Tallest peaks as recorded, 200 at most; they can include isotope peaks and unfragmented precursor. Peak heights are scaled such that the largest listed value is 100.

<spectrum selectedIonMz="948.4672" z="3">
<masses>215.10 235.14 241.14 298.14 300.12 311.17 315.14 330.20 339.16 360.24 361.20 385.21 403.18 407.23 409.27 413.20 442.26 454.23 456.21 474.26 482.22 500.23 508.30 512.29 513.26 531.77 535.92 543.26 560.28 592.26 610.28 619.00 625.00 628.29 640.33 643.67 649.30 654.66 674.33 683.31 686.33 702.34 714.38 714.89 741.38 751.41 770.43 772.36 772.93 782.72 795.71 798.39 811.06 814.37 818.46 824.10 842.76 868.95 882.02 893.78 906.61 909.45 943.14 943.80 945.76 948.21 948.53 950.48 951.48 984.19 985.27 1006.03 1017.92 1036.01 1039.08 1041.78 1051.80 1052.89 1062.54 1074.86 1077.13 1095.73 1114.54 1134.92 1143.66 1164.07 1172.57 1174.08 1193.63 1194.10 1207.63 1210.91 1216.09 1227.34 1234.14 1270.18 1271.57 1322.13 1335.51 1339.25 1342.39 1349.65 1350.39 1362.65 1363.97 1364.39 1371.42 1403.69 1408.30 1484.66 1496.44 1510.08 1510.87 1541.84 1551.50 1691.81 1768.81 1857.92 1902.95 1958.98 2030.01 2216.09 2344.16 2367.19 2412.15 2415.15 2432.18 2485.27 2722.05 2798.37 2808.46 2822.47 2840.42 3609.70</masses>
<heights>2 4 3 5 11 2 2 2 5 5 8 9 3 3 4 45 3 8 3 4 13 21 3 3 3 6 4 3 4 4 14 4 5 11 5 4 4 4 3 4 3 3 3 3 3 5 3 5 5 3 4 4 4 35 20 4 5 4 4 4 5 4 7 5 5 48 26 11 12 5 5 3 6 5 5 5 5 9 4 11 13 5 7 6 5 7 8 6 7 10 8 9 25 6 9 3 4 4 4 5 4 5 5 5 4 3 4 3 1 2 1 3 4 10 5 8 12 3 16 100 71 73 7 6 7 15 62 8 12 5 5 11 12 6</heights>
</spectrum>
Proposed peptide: (ac)-AADISQWAGPLC(cam)LQEVDEPPQHALR - 0.99
Mods: acetylation on the N-terminus and carbamidomethylation on C12
Molecular formula: C124H191N35O40S
Theoretical neutral mass: 2842.3708 Da
Mass error: +3.1 ppm
Explained intensity: 42%
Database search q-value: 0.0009
Taxon: Mus musculus
Order taken from the database: A1-D3, P10-L11, C12-V16, P20-R25
Peak annotations: 361.20 -> y6^2, 818.46 -> y7, 474.26 -> y8^2, 1062.54 -> y9, 531.77 -> y9^2, 1691.81 -> y14, 951.48 -> y16^2, 1958.98 -> y17, 2030.01 -> y18, 2216.09 -> y19, 2344.16 -> y20, 1172.57 -> y20^2, 1216.09 -> y21^2, 300.12 -> b3, 413.20 -> b4, 500.23 -> b5, 628.29 -> b6, 814.37 -> b7, 1164.07 -> y20-NH3^2, 482.22 -> b5-H2O, 610.28 -> b6-H2O, 385.21 -> a4, 315.14 -> internal-QW

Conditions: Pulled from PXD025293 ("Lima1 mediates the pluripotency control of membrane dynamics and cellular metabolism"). Derived from Mus musculus. Conditions of this sample: treatment: proximity-dependent biotinylation of Lima1 interactors; extract: anti-biotin antibody enrichment of biotinylated peptides. Peptides were generated by digestion with trypsin. Instrument for these spectra: timsTOF Pro. Where isotope peaks gave a fragment's charge, it was converted to its singly charged m/z.